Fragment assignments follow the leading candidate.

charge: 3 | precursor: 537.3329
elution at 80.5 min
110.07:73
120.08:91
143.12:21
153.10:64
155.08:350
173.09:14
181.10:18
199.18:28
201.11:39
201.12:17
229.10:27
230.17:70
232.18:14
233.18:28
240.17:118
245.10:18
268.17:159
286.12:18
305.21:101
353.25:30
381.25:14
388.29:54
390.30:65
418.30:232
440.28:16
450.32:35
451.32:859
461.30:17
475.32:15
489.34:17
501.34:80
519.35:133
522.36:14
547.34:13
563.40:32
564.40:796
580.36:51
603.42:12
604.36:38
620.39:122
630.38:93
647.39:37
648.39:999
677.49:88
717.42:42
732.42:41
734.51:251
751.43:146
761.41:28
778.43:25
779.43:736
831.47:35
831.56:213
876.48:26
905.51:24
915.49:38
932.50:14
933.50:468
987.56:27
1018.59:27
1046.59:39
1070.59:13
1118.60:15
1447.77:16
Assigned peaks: y1+ +K(+304.21) (451.32), y2+ +I (564.40), y3+ +I (677.49), y4+ +G (734.51), y5+ +P (831.56), b1+ +(+304.21)-I (418.30), b2+ +T (519.35), b3+ +E (648.39), b4+ +M (779.43), b5+ +P (876.48), b6+ +G (933.50), b7+ +I (1046.59), b2-H2O+ (501.34), b3-H2O+ (630.38), b4-H2O+ (761.41), b6-H2O+ (915.49), a1+ (390.30), a3+ (620.39), a4+ (751.43), a6+ (905.51), a7+ (1018.59), int(PG) (155.08), int(MP-CO) (201.11), int(MP) (229.10), int(PGI) (268.17), int(MPG) (286.12), int(PGII) (381.25), intact tag (305.21)
Candidates, best first: {"(+304.21)-ITEMPGIIK(+304.21)": "firm"}
Modified residues: a TMTpro tag on the N-terminus and a TMTpro tag on K9
Formula: C61[13C]14H130N12[15N]4O19S
Calculated mass: 1608.9770 Da
Matched intensity: 84%
Bond coverage: 8 of 8
Protein's organism: Rattus norvegicus
Precursor neutral mass: 1608.977 Da
Order not shown by the fragments: none

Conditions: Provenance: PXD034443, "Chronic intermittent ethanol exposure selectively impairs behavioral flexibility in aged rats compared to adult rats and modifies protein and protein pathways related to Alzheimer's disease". The sample was obtained from Rattus norvegicus. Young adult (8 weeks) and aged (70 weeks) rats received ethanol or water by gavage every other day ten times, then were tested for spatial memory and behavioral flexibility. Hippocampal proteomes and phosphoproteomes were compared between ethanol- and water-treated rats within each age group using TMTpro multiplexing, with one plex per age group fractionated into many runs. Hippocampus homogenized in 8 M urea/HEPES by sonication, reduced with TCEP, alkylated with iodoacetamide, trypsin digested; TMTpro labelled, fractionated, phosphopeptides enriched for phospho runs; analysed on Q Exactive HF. Sample conditions: material: hippocampus; time: young adult (8 weeks old at start); tmt mix: ethanol gavage and water gavage rats; fraction: 12. The protease here was trypsin. Instrument: Q Exactive HF.